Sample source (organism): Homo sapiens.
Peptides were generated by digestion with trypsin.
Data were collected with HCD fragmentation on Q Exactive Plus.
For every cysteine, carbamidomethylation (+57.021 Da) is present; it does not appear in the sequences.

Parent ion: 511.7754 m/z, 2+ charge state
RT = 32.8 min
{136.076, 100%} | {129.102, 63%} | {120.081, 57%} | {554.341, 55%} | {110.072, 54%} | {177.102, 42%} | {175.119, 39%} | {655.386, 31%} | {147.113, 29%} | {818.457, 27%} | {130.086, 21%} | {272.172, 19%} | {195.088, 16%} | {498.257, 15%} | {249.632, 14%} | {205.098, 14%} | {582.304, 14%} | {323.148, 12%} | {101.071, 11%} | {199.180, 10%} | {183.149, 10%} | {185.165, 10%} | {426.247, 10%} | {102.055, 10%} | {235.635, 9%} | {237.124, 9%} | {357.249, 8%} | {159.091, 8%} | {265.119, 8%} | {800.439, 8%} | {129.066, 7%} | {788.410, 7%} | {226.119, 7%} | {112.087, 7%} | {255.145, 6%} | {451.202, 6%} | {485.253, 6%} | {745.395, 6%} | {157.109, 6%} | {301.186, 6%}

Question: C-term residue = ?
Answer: K = lysine.

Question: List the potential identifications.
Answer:
1. GFYTPRPGK (0.99)

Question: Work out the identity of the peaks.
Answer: 147.113: y1, 301.186: y3, 554.341: y5, 655.386: y6, 818.457: y7, 205.098: b2, 129.102: y1-H2O, 130.086: y1-NH3, 800.439: y7-H2O, 451.202: b4-H2O, 177.102: a2, 237.124: int. YT-CO, 265.119: int. YT, 112.087: imm. R-NH3, 120.081: imm. F, 136.076: imm. Y

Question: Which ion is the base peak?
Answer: m/z: 136.076 | Ion: imm. Y | Description: the immonium ion of tyrosine

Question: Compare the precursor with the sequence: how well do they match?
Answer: The m/z should be 511.7745 in theory, so the error is +1.7 ppm.